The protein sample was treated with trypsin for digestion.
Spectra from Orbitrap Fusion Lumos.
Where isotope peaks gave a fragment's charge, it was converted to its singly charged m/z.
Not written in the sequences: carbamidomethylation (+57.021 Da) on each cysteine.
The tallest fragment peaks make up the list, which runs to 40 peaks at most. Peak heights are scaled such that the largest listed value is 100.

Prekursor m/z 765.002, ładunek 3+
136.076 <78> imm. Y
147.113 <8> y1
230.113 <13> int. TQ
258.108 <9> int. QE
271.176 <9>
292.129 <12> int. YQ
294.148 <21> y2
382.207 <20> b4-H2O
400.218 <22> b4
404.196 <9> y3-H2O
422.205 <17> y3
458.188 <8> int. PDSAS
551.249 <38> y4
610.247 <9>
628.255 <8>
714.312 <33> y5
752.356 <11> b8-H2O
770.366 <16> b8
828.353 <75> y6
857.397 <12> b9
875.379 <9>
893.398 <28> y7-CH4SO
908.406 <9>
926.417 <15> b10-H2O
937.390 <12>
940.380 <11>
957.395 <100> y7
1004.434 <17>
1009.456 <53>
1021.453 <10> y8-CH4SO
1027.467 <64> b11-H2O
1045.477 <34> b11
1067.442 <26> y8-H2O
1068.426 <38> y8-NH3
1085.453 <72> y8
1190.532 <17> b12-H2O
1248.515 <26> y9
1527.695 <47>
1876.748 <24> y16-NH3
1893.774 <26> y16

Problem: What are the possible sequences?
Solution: LGTQPDSASSTYQENYEQM[Oxidation]K
Estimated confidence: 99%